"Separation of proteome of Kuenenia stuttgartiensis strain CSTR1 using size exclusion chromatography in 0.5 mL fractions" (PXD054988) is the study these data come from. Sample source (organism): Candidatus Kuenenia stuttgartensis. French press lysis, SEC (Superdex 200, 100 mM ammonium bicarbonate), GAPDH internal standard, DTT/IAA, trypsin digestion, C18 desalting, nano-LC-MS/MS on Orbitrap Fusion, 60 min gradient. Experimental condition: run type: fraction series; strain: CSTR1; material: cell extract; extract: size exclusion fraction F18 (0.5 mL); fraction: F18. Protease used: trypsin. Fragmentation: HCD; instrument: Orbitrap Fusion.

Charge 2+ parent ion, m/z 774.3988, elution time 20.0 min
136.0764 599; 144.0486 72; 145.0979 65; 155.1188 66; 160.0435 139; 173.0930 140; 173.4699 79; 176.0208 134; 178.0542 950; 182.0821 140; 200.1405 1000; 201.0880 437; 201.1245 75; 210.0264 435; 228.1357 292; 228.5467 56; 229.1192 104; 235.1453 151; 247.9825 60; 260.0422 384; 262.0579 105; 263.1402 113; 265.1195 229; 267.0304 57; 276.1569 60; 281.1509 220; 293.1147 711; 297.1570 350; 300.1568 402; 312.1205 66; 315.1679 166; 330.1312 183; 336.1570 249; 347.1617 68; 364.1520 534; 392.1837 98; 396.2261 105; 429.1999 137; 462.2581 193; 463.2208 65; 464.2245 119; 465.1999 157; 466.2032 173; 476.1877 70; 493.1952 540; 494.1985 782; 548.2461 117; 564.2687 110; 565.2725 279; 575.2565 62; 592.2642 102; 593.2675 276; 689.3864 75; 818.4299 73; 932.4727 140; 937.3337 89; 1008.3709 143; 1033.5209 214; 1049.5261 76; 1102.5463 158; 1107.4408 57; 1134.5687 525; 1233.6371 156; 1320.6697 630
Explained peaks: y2+ +EK at 276.16, y4+ +SV at 462.26, y6+ +NI at 689.39, y7+ +E at 818.43, y8+ +N at 932.47, y9+ +T at 1033.52, y10+ +T at 1134.57, y11+ +V at 1233.64, y12+ +S at 1320.67, b2+ +[+57.0215]-GI at 228.14, b3+ +S at 315.17, b3-H2O+ at 297.16, b4-H2O+ at 396.23, a2+ at 200.14
Best hit: [+57.0215]-GISVTTNENISVEK 65%; else something unlisted 35%
Observed mass: 1546.783 Da